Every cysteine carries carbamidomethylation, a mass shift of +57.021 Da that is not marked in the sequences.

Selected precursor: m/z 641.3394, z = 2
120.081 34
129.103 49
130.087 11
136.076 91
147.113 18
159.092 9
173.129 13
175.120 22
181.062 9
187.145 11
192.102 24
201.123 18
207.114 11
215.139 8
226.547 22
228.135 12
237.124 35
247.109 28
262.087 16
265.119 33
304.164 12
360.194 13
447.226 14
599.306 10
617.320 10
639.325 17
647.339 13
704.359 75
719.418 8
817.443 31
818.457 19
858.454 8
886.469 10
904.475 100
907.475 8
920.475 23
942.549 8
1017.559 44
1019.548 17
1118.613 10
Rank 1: YTISIGTIEER - very high
PTMs: none | Molecular formula: C56H92N14O20 | Monoisotopic mass: 1280.6612 Da | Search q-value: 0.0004 | Protein match: Dipeptide epimerase (Ferpe_2005, H9UEW0) | Protein's organism: Fervidobacterium pennivorans | Measured neutral mass: 1280.664 Da | Peptide ends: one end was not made by the enzyme | Order taken from the database: T7-E9
Assignments: y1+ = 175.120, y2+ = 304.164, y5+ = 647.339, y6+ = 704.359, y7+ = 817.443, y8+ = 904.475, y9+ = 1017.559, y10+ = 1118.613, b2+ = 265.119, y8-H2O+ = 886.469, b2-H2O+ = 247.109, b3-H2O+ = 360.194, b4-H2O+ = 447.226, a2+ = 237.124, IS-CO internal = 173.129, TI-CO internal = 187.145, IS internal = 201.123, TI internal = 215.139, imm. Y = 136.076

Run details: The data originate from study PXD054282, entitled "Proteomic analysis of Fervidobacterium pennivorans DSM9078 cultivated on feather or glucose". The biological material was derived from Fervidobacterium pennivorans DSM 9078. The proteins had been digested by trypsin. Analysis was carried out on Orbitrap Exploris 480.